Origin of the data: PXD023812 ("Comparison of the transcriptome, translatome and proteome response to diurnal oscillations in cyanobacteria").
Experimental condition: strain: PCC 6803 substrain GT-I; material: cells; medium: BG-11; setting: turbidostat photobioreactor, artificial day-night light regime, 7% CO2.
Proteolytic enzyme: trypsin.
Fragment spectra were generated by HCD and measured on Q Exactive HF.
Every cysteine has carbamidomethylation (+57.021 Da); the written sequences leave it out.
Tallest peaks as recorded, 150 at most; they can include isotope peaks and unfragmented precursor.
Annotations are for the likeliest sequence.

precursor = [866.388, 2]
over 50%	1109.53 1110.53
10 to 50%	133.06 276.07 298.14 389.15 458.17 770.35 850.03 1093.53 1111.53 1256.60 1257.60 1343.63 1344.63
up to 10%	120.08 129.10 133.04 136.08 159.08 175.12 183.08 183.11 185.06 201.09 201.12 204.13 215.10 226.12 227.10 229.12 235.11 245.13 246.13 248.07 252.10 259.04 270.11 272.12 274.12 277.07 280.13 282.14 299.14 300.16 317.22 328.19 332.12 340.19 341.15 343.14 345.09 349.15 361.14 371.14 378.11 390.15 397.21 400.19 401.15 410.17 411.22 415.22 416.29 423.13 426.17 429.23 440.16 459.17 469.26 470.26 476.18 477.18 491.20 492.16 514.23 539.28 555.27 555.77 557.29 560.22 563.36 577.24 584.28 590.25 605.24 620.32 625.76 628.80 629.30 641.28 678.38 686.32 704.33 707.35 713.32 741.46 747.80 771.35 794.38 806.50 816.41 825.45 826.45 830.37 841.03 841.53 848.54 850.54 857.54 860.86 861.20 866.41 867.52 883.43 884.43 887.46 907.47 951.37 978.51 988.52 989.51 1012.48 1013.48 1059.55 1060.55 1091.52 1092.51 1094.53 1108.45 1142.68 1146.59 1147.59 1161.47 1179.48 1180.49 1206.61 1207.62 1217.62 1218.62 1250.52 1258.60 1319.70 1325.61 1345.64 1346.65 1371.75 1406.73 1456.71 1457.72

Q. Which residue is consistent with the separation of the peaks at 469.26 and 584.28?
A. The gap equals 115.02 and corresponds to aspartate (D), which has a residue mass of 115.03.

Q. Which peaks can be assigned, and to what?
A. 175.12 -> y1 +R; 469.26 -> y3 +FF; 584.28 -> y4 +D; 713.32 -> y5 +E; 770.35 -> y6 +G; 883.43 -> y7 +L; 1012.48 -> y8 +E; 1109.53 -> y9 +P; 555.27 -> y9++; 1256.60 -> y10 +F; 628.80 -> y10++; 1343.63 -> y11 +S; 1456.71 -> y12 +L; 276.07 -> b2 +DC; 389.15 -> b3 +L; 476.18 -> b4 +S; 1091.52 -> y9-H2O; 1092.51 -> y9-NH3; 1325.61 -> y11-H2O; 371.14 -> b3-H2O; 458.17 -> b4-H2O; 605.24 -> b5-H2O; 248.07 -> a2; 183.11 -> internal LS-H2O; 201.12 -> internal LS; 227.10 -> internal PE; 235.11 -> internal SF; 245.13 -> internal FP; 246.13 -> internal CL-CO; 274.12 -> internal CL; 340.19 -> internal PEL; 397.21 -> internal PELG; 410.17 -> internal DFF; 641.28 -> internal PELGED; 120.08 -> Imm-F; 133.04 -> Imm-C(cam); 277.07 -> b2 iso1; 390.15 -> b3 iso1; 459.17 -> b4-H2O iso1; 470.26 -> y3 iso1; 477.18 -> b4 iso1; 555.77 -> y9++ iso1; 629.30 -> y10++ iso1; 771.35 -> y6 iso1; 884.43 -> y7 iso1; 1013.48 -> y8 iso1; 1110.53 -> y9 iso1; 1111.53 -> y9 iso2; 1257.60 -> y10 iso1; 1258.60 -> y10 iso2; 1344.63 -> y11 iso1; 1345.64 -> y11 iso2; 1457.72 -> y12 iso1

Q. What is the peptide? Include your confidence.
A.
* DCLSFPELGEDFFR: 99%
Looks chimeric with: EVASGLM[Oxidation]SSDDAAEASAYFDFVIGK, 3+, precursor 866.06. Ions: 204.13 -> y2; 229.12 -> b2; 300.16 -> b3; 317.22 -> y3; 416.29 -> y4; 557.29 -> b6; 563.36 -> y5; 678.38 -> y6; 704.33 -> b7; 825.45 -> y7; 988.52 -> y8; 1059.55 -> y9; 1108.45 -> b11; 1146.59 -> y10; 1179.48 -> b12; 1217.62 -> y11; 1250.52 -> b13